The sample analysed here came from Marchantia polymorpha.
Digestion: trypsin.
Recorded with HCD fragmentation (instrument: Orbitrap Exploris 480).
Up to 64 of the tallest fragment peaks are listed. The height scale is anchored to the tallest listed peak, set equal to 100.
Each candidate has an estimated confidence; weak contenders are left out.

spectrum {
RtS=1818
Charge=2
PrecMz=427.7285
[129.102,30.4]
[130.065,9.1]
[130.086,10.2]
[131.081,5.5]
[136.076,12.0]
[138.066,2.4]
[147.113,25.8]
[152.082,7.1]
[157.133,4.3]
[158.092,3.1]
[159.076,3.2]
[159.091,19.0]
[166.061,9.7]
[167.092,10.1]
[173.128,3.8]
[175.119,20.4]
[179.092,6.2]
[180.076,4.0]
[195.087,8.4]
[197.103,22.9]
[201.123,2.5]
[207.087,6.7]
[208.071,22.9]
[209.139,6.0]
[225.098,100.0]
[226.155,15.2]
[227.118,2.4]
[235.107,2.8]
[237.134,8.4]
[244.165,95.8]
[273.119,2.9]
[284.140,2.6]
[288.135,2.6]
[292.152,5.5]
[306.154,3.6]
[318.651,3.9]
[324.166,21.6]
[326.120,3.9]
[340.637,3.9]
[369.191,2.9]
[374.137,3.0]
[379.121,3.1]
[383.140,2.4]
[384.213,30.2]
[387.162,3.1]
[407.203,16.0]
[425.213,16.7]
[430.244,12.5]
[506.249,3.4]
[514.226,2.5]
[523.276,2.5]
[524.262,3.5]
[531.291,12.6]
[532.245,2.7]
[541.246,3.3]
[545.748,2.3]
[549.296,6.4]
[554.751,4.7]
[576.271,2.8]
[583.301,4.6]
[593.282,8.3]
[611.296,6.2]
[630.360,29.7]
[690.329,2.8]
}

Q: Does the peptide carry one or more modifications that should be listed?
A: No modifications to list.

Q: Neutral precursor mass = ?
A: Evaluating 2 × (m/z − 1.00728) gives 853.442 Da.

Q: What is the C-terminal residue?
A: It is lysine (K).

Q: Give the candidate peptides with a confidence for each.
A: SHVTWPK
Confidence: 99%

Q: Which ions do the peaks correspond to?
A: 129.102 = y1-H2O | 130.086 = y1-NH3 | 147.113 = y1 | 159.091 = immonium W | 173.128 = VT-CO internal | 197.103 = a2 | 201.123 = VT internal | 207.087 = b2-H2O | 209.139 = HV-CO internal | 225.098 = b2 | 226.155 = y2-H2O | 237.134 = HV internal | 244.165 = y2 | 284.140 = WP internal | 288.135 = TW internal | 324.166 = b3 | 384.213 = y6++ | 407.203 = b4-H2O | 425.213 = b4 | 430.244 = y3 | 524.262 = HVTW internal | 531.291 = y4 | 583.301 = a5 | 593.282 = b5-H2O | 611.296 = b5 | 630.360 = y5 | 690.329 = b6-H2O

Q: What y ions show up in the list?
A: y1, y2, y3, y4, y5 and y6.

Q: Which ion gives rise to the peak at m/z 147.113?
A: The identity of the m/z 147.113 peak is y1: the last residue (K), charge 1+.